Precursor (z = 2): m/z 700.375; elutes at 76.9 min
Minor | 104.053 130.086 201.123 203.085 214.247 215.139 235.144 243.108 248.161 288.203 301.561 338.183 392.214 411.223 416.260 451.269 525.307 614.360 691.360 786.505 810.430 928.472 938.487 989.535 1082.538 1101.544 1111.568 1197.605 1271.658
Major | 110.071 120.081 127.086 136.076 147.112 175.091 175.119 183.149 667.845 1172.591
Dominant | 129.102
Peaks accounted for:
ion	m/z
y1	147.112
y2	248.161
y3	411.223
y9	1101.544
y10	1172.591
y11	1271.658
b9	989.535
y1-H2O	129.102
y1-NH3	130.086
precursor-H2O++	691.360
immonium Y	136.076
Leading candidate: KVADAVEYLYTK
Match probability: 0.99
Modified residues: none | Formula: C65H102N14O20 | Calculated mass: 1398.7395 Da | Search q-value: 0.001 | Neutral mass: 1398.735 Da | Peptide ends: one end was not made by the enzyme | Order not fixed by the main ion series: D4-L9

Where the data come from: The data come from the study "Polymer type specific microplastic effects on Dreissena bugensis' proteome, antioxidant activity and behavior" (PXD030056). Species of origin: Dreissena rostriformis bugensis. Recorded for this sample: material: digestive gland. The digestion used trypsin. Spectra from Q Exactive HF-X.